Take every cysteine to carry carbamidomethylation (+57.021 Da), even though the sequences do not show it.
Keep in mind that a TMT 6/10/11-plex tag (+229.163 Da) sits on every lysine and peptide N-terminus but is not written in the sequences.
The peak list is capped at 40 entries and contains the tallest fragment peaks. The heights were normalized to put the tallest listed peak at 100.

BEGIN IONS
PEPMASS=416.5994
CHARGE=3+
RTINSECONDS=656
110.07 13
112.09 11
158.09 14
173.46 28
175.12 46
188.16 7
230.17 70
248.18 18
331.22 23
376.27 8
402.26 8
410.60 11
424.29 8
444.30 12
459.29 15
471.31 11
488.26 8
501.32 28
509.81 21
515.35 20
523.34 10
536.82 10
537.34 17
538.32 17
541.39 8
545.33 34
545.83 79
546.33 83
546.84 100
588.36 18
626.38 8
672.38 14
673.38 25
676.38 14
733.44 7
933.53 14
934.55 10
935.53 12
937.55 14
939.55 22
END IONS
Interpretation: TLGSQKR (0.98)
Backbone bonds with an ion: 5 of 6 | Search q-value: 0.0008 | Protein match: Dynein axonemal heavy chain 8 (DNAH8, Q96JB1) | Observed mass: 1246.776 Da
Matched peaks:
230.17	whole tag
175.12	y1
501.32	b3
331.22	b1
515.35	y2-NH3
588.36	b4
537.34	b6 2+
459.29	y6 2+
158.09	y1-NH3
444.30	b2
112.09	imm R-NH3
410.60	parent-H2O 3+

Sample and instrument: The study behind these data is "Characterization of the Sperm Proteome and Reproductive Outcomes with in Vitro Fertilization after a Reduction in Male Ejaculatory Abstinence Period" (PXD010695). Sampled organism(s): Homo sapiens. Sample conditions: material: sperm from semen; clinical group: normal. Protease used: trypsin. Precursors were fragmented using HCD; instrument: Orbitrap Fusion.